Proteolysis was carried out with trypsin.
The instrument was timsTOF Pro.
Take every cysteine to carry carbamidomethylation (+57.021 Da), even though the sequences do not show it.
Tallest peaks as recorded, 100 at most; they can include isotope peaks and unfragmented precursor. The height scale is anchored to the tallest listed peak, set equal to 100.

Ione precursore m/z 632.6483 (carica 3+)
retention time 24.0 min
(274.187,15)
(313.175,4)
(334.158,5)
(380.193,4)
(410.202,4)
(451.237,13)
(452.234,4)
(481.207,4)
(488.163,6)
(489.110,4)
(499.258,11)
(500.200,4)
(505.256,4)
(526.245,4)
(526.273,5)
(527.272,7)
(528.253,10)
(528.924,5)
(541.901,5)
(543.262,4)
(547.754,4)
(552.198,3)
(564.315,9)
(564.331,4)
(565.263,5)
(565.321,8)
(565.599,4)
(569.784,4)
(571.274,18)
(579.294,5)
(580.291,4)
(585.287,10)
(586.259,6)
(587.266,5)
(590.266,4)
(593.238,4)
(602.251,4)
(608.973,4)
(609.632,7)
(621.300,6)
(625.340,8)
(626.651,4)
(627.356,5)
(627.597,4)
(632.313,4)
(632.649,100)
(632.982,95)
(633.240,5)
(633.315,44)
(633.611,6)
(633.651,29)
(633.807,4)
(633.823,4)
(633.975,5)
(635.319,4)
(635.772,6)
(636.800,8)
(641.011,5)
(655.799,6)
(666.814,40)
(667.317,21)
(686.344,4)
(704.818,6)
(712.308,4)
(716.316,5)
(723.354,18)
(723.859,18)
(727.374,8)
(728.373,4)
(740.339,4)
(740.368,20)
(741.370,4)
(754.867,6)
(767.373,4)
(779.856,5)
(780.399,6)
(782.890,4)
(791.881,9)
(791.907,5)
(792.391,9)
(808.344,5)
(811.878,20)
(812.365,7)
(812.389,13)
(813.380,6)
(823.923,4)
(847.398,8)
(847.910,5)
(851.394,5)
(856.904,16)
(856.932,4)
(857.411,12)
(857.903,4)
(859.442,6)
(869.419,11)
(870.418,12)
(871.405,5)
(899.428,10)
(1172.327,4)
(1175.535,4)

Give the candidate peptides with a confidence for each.
AIEHLYGDKEDVHDVR
How sure: 0.99

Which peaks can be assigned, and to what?
y2 (274.19) | y5^2+ (313.18) | int IEH (380.19) | b4 (451.24) | int EDVH (481.21) | y8^2+ (499.26) | b9-18^2+ (505.26) | y4 (526.27) | b5 (564.32) | b10-18^2+ (569.78) | y14^3+ (571.27) | y10^2+ (585.29) | y15^3+ (608.97) | y5 (625.34) | p-18^3+ (626.65) | p^3+ (632.65) | p^3+ iso1 (632.98) | p^3+ iso2 (633.32) | p^3+ iso3 (633.65) | y11^2+ (666.81) | y11^2+ iso1 (667.32) | y12^2+ (723.35) | y12^2+ iso1 (723.86) | b6 (727.37) | b6 iso1 (728.37) | y6 (740.37) | y6 iso1 (741.37) | y13-18^2+ (782.89) | y13^2+ (791.88) | b14^2+ (811.88) | y14-18^2+ (847.40) | y7-18 (851.39) | y7 (869.42) | y7 iso1 (870.42) | b8 (899.43)